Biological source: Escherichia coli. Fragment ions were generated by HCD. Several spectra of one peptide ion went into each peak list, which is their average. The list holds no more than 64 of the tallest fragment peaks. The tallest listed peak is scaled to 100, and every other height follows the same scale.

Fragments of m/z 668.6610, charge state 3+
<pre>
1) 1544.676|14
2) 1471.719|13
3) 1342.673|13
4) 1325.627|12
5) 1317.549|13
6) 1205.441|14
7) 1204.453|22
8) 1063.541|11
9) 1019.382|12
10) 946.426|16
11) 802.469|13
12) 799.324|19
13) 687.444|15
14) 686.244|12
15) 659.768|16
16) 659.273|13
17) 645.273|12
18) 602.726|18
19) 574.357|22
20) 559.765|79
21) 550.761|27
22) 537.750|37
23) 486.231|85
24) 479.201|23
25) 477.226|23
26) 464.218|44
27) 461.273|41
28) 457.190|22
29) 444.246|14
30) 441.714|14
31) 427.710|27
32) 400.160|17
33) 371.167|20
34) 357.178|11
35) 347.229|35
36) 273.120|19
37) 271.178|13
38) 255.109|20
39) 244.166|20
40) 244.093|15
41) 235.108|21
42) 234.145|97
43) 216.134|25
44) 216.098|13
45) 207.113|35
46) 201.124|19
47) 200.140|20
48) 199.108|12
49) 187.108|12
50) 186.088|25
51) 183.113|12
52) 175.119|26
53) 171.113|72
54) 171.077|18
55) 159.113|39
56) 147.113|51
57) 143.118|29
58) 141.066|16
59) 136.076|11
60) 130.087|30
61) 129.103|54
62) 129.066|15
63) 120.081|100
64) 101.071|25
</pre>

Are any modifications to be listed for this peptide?
Yes, record a sodium ion in place of a proton on D8.

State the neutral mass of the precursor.
First m/z − 1.00728, then × 3: 2002.961 Da.

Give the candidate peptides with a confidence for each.
IGGASFEDFQQDLLNLSK, carrying a sodium ion in place of a proton (+21.982 Da) at an undetermined site, near certain

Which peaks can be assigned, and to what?
147.113  y(1) +K
234.145  y(2) +S
347.229  y(3) +L
461.273  y(4) +N
574.357  y(5) +L
687.444  y(6) +L
802.469  y(7) +D
1342.673  y(11)
1471.719  y(12) +E
171.113  b(2) +IG
799.324  b(8)
1317.549  b(12)
129.103  y(1)-18
130.087  y(1)-17
216.134  y(2)-18
444.246  y(4)-17
1325.627  y(11)-17
143.118  a(2)
200.140  a(3)
186.088  internal GGA
216.098  internal GAS
273.120  internal GGAS
357.178  internal QDL
101.071  imm(Q)
120.081  imm(F)

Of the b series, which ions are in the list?
b2, b8 and b12.